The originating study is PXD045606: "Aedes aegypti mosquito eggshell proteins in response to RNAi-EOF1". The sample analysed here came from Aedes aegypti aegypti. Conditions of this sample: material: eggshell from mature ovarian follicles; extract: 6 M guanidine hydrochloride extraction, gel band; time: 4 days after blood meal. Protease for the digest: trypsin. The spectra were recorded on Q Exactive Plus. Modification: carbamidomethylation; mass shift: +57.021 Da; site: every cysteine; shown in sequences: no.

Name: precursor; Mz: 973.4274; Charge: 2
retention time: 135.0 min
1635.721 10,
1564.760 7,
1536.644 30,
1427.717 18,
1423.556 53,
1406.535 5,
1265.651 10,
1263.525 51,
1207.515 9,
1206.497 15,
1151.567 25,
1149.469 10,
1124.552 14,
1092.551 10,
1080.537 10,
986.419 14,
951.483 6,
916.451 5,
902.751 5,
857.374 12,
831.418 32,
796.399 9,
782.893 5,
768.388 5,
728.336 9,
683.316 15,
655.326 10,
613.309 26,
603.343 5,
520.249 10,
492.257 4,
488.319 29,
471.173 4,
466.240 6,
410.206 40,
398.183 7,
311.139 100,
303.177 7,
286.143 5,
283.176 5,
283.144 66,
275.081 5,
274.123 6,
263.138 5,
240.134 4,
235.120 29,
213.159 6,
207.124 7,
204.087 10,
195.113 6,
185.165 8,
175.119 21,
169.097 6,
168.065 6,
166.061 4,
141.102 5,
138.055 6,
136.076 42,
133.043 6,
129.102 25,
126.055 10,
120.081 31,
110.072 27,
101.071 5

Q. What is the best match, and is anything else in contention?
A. FYVLCGGYEEDFYQR 99%

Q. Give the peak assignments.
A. 175.12 [y1], 303.18 [y2], 466.24 [y3], 613.31 [y4], 728.34 [y5], 857.37 [y6], 986.42 [y7], 1206.50 [y9], 1263.53 [y10], 1423.56 [y11], 1536.64 [y12], 1635.72 [y13], 311.14 [b2], 410.21 [b3], 683.32 [b5], 1406.54 [y11-17], 283.14 [a2], 655.33 [a5], 185.17 [internal VL-28], 213.16 [internal VL], 263.14 [internal YV], 274.12 [internal LC], 275.08 [internal CGG], 101.07 [Q immonium], 120.08 [F immonium], 133.04 [C(cam) immonium], 136.08 [Y immonium]

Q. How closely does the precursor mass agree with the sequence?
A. Theoretical m/z 973.4249; mass error +2.6 ppm.

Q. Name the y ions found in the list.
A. y1, y2, y3, y4, y5, y6, y7, y9, y10, y11, y12 and y13.

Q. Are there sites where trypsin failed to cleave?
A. None were missed.